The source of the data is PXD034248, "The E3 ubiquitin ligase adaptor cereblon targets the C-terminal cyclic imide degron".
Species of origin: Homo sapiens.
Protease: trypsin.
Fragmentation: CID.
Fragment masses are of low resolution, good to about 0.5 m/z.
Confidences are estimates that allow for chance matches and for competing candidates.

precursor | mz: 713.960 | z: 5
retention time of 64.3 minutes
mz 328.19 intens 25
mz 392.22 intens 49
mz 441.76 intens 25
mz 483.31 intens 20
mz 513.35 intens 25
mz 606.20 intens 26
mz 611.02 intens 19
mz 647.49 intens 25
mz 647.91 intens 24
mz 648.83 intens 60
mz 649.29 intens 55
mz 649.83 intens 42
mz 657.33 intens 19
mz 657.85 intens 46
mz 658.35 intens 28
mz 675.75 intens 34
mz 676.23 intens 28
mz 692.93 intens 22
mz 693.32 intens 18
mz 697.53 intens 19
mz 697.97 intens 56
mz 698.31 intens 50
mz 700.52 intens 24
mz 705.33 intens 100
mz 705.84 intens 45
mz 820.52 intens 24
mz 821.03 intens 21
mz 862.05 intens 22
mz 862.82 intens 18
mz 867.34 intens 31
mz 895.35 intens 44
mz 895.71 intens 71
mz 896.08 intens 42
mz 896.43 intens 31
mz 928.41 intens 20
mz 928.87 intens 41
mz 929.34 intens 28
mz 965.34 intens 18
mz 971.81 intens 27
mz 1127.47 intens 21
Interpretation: [+304.2071]-AHAAQVTC[+57.0215]VAASPHK[+304.2071]DSVFLSC[+57.0215]SEDNR
Conf.: good, 90%
PTMs: a TMTpro tag on the N-terminus, carbamidomethylation on C8, a TMTpro tag on K15 and carbamidomethylation on C22
Share of listed intensity explained: 26%
Protein: Methylosome protein WDR77 (WDR77, Q9BQA1)
Taxon: Homo sapiens
Observed mass: 3564.764 Da
What each peak is:
y21+++: 895.71
b5++: 392.22
y22+++: 928.87
y7+: 867.34
b4++: 328.19
b2+: 513.35
b6++: 441.76
y20+++: 862.05
b11++: 692.93
y9+: 1127.47
b10++ or y11++: 657.33